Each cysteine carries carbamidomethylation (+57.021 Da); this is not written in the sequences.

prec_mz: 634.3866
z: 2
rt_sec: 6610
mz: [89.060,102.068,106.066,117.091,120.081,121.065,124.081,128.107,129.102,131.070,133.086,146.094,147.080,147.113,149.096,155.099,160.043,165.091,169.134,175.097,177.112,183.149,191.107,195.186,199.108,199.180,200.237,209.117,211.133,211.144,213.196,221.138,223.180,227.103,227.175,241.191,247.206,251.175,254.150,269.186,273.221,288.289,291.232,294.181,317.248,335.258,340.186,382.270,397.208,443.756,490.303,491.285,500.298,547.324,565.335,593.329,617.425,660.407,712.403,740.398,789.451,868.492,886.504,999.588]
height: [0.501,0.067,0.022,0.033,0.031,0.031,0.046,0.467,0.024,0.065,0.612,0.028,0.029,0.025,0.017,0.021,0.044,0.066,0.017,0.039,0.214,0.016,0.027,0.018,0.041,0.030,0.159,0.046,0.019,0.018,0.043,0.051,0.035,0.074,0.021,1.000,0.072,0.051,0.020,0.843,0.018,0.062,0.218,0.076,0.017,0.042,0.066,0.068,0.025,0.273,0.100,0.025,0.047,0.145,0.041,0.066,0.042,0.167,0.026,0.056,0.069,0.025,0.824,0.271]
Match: [Acetyl]-LILPELGPVFK
Est. probability: 0.99
Competing matches: none found
Modified residues: acetylation on the N-terminus | Chemical formula: C63H102N12O15 | Calculated monoisotopic mass: 1266.7588 Da | Share of listed intensity explained: 63% | From protein: SCY1-like protein 2 (SCYL2, Q6P3W7) | Protein positions: 408-418 | Protein's organism: Homo sapiens
Fragment annotation: 147.113 is y1, 294.181 is y2, 490.303 is y4, 547.324 is y5, 660.407 is y6, 789.451 is y7, 886.504 is y8, 443.756 is y8++, 999.588 is y9, 500.298 is y9++, 269.186 is b2, 382.270 is b3, 129.102 is y1-H2O, 868.492 is y8-H2O, 251.175 is b2-H2O, 128.107 is a1, 241.191 is a2, 183.149 is internal-LP-CO, 199.108 is internal-PE-CO, 199.180 is internal-IL-CO, 211.144 is internal-LP, 227.103 is internal-PE, 227.175 is internal-IL, 254.150 is internal-GPV, 340.186 is internal-LPE, 397.208 is internal-PELG, 593.329 is internal-PELGPV, 120.081 is Imm-F

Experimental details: Species of origin: Homo sapiens. Conditions of this sample: strain: A549; material: cells; treatment: TNF-alpha; extract: FLAG-TNF receptor complex pull-down, in-gel digestion; method: SILAC labelling; fraction: 4. The digest was prepared with trypsin. Ions fragmented via HCD.